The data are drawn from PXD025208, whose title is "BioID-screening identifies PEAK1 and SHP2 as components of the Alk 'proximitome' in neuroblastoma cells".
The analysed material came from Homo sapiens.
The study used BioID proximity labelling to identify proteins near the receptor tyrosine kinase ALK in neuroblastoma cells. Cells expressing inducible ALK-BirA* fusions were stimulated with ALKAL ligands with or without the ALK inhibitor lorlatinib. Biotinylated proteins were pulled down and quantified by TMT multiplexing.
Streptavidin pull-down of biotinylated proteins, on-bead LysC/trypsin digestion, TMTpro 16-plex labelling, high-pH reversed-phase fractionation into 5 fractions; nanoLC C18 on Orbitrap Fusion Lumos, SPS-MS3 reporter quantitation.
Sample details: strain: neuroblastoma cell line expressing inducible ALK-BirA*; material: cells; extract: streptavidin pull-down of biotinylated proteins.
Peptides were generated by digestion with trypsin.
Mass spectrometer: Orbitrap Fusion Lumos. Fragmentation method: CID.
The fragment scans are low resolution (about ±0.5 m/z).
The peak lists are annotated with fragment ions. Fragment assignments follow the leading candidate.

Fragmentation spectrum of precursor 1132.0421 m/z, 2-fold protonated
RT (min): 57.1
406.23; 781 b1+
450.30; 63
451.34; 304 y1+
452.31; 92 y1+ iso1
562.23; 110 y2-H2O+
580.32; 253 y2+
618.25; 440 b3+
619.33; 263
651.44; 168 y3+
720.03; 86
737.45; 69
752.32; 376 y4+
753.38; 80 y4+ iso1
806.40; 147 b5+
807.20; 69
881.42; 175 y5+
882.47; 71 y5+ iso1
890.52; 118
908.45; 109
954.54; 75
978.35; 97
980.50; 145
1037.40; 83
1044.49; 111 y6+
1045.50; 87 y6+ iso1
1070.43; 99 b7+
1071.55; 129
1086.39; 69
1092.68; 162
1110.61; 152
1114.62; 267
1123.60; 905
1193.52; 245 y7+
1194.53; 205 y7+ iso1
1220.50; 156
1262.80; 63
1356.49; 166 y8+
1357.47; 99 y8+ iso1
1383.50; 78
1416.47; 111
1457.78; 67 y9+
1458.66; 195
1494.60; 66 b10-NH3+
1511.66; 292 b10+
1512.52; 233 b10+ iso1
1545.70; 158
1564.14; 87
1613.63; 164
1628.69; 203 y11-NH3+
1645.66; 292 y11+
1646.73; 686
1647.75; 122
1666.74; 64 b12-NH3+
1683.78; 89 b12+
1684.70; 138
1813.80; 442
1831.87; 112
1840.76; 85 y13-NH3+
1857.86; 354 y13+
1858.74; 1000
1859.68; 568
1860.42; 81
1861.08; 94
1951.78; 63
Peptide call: [TMTpro]-TPDTSTYC[Methylthio]YETAEK[TMTpro]
Match confidence: 0.99
Modified residues: a TMTpro tag on the N-terminus, methylthio (MMTS) blocking on C8 and a TMTpro tag on K14 | Formula: C85[13C]14H153N17[15N]4O34S2 | Calculated monoisotopic mass: 2262.0681 Da | Error: +0.7 ppm | Share of listed intensity explained: 44% | Bond coverage: 11 of 13 | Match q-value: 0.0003 | Source protein: Microtubule-associated protein 1B (MAP1B, P46821) | Position in protein: 2034-2047 | Protein's organism: Homo sapiens